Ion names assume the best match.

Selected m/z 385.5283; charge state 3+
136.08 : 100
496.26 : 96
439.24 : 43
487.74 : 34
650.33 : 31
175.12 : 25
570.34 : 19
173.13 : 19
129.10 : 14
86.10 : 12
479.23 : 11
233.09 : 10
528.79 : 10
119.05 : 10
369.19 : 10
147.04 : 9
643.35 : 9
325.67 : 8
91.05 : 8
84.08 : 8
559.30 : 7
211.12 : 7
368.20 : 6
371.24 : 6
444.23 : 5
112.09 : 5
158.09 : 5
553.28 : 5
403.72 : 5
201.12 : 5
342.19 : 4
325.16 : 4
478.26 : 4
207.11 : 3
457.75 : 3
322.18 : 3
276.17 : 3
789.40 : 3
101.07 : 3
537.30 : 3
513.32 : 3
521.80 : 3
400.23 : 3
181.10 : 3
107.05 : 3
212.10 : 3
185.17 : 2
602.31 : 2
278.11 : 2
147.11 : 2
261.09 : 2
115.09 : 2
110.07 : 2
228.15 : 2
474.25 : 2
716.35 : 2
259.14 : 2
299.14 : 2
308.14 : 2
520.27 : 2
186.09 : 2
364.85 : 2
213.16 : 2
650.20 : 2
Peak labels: 136.08: immonium Y, 496.26: y4, 439.24: y3, 487.74: y9-NH3(2+), 650.33: y6, 175.12: y1, 479.23: y4-NH3, 325.67: y6(2+), 368.20: int. RPGG, 112.09: immonium R-NH3, 158.09: y1-NH3, 553.28: y5, 403.72: y7(2+), 342.19: int. NAR, 276.17: y2, 789.40: y7-NH3, 212.10: int. PGG, 602.31: b5, 278.11: b2, 261.09: b2-NH3, 228.15: int. AR, 716.35: b7, 259.14: y2-NH3, 186.09: int. NA
Proposed peptide: YNARPGGYTR
Assignment confidence: 99%
Mods: none; Formula: C50H75N17O15; Mass error: +0.2 ppm; Share of listed intensity explained: 64%; Bonds covered: 8 of 9; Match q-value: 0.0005; Neutral mass: 1153.563 Da; Order not shown by the fragments: Y1-N2

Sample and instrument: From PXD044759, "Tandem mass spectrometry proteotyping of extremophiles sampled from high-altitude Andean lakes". Experimental condition: organism: unclassified Chromatiaceae bacterium; strain: isolate SS13; material: cells. Digestion of the proteins employed trypsin. The instrument in this experiment was Q Exactive HF.